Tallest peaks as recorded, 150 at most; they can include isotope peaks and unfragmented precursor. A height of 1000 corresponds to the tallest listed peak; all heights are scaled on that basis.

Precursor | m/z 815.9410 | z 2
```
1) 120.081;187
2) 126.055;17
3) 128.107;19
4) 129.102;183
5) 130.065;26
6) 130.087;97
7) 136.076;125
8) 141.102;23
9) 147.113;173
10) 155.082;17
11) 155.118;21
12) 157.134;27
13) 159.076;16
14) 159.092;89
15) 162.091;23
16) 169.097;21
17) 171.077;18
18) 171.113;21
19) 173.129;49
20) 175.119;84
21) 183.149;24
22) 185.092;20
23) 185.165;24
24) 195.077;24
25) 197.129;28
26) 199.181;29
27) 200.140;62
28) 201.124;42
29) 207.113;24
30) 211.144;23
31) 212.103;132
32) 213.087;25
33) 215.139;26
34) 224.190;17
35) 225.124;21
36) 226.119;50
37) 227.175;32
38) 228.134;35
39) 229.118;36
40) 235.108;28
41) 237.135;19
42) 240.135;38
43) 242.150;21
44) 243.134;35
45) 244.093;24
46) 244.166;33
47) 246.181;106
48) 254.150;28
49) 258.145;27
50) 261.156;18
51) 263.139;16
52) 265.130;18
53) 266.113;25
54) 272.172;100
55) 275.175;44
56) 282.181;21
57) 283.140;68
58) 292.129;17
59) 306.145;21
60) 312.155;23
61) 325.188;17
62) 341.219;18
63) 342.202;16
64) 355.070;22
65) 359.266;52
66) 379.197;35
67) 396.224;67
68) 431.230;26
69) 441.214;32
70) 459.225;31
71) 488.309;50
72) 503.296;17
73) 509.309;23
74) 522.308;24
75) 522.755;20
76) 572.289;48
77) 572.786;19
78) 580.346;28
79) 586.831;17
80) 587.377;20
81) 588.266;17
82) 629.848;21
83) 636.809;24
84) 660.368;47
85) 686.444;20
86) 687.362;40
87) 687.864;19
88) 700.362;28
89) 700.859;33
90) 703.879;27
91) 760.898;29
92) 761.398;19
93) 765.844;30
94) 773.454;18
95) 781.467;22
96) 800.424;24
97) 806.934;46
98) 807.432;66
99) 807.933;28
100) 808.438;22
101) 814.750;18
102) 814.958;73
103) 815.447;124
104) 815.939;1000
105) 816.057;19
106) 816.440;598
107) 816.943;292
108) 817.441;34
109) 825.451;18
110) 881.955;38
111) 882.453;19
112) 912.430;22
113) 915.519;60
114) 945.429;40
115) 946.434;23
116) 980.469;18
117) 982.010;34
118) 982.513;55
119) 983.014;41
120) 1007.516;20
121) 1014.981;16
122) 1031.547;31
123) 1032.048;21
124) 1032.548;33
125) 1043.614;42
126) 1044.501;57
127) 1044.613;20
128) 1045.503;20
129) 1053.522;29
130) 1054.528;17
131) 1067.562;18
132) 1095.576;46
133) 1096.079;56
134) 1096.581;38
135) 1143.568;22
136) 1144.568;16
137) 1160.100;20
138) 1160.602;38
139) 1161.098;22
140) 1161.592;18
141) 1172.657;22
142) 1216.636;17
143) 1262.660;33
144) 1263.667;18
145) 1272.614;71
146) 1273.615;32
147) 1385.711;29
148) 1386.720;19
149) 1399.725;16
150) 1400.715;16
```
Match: [Gln->pyro-Glu]-QLSFEKNDVVELVK 99%
Error: +3.7 ppm
Share of listed intensity explained: 53%
Backbone bonds with an ion: 11 of 13
Source protein: tRNA (cytosine(34)-C(5))-methyltransferase (Nsun2, Q9W4M9)
Observed mass: 1629.867 Da
Ion assignments: 815.939 = p++, 816.440 = p++ 13C, 816.943 = p++ 13C2, 120.081 = imm(F), 129.102 = y1-H2O, 147.113 = y1, 246.181 = y2, 130.087 = y1-NH3, 1272.614 = b11, 807.432 = p-NH3++, 915.519 = y8, 1044.501 = b9, 359.266 = y3, 488.309 = y4, 572.289 = b10++, 660.368 = y11++, 806.934 = p-H2O++, 1043.614 = y9, 945.429 = b8, 817.441 = p++ 13C3, 441.214 = b4-H2O, 1273.615 = b11 13C, 459.225 = b4, 197.129 = a2, 807.933 = p-NH3++ 13C, 703.879 = y12++, 431.230 = a4, 636.809 = b11++, 522.308 = y9++, 207.113 = b2-H2O, 946.434 = b8 13C, 312.155 = b3, 808.438 = p-NH3++ 13C2, 1143.568 = b10, 1172.657 = y10, 225.124 = b2, 522.755 = b9++, 587.377 = y5, 1045.503 = b9 13C, 1044.613 = y9 13C, 686.444 = y6, 572.786 = b10++ 13C, 588.266 = b5, 586.831 = y10++, 342.202 = int. VEL, 1144.568 = b10 13C

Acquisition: Sample organism: Drosophila melanogaster. Sample details: strain: S2R+; material: cells; genotype: control knockdown (lacZ dsRNA). Peptides were generated by digestion with trypsin. Mass spectrometer Q Exactive Plus, fragmentation HCD.